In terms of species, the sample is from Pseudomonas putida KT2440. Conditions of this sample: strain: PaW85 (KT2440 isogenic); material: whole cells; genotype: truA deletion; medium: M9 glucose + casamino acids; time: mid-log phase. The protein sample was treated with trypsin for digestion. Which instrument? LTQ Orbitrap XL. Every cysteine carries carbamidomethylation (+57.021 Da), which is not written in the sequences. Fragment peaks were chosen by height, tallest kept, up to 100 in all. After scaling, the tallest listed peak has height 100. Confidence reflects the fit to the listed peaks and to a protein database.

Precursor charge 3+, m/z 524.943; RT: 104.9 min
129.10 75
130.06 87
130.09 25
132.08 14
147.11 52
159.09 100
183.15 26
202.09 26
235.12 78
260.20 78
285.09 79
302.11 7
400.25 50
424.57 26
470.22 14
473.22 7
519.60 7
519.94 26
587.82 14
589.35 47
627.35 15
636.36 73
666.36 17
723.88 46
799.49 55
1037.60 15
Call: WDPHTHPIVTELK (confidence 99%)
Mods: none | Theoretical neutral mass: 1571.8096 Da | Explained intensity: 68% | Bonds covered: 7 of 12 | Protein match: DNA-directed RNA polymerase subunit beta' (rpoC, Q88QP1) | Residues: 1020-1032 | Residues whose order the peaks leave open: W1-D2, T5-H6, P7-I8, V9-E11
Annotation:
| m/z | ion |
|---|---|
| 129.10 | y1-H2O |
| 130.09 | y1-NH3 |
| 147.11 | y1 |
| 159.09 | Imm-W |
| 235.12 | internal PH |
| 260.20 | y2 |
| 302.11 | b2 |
| 400.25 | y7^2 |
| 424.57 | y11^3 |
| 473.22 | internal PHTH |
| 587.82 | y10^2 |
| 589.35 | y5 |
| 627.35 | y11-H2O^2 |
| 636.36 | y11^2 |
| 799.49 | y7 |
| 1037.60 | y9 |